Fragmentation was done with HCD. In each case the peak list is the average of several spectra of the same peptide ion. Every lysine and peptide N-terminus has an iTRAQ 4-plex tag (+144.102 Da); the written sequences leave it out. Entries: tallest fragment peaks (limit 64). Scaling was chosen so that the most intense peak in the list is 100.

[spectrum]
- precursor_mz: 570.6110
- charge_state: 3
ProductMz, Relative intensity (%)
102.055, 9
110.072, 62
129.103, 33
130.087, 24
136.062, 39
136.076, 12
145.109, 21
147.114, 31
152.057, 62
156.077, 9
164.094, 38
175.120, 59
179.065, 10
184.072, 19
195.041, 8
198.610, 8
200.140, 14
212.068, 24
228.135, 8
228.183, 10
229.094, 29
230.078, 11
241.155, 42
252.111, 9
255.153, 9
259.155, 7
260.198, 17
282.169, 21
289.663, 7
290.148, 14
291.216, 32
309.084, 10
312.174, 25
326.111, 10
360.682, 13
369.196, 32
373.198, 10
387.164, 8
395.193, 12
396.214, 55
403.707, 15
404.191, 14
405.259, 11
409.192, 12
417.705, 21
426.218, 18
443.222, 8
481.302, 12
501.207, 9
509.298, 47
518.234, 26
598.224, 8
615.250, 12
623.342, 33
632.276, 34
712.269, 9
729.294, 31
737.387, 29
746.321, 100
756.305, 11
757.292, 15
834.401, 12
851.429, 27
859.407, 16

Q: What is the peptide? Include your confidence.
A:
* HNINNNINNNNDR [99%]

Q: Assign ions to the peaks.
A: 110.072 -> immonium H, 145.109 -> intact tag, 175.120 -> y1, 198.610 -> b2++, 200.140 -> internal-NI-CO, 228.135 -> internal-NI, 229.094 -> internal-NN, 230.078 -> internal-ND, 255.153 -> b3++, 282.169 -> b1, 290.148 -> y2, 312.174 -> b4++, 360.682 -> b5-NH3++, 369.196 -> b5++, 387.164 -> y3-NH3, 396.214 -> b2, 404.191 -> y3, 417.705 -> b6-NH3++, 426.218 -> b6++, 481.302 -> a3, 501.207 -> y4-NH3, 509.298 -> b3, 518.234 -> y4, 615.250 -> y5-NH3, 623.342 -> b4, 632.276 -> y5, 729.294 -> y6-NH3, 737.387 -> b5, 746.321 -> y6, 834.401 -> b6-NH3, 851.429 -> b6, 859.407 -> y7

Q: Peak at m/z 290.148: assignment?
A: Peak m/z 290.148 -> y2: the last 2 residues (DR), charge 1+.

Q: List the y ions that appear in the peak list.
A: y1, y2, y3, y4, y5, y6 and y7.

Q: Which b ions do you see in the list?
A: b1, b2, b3, b4, b5 and b6.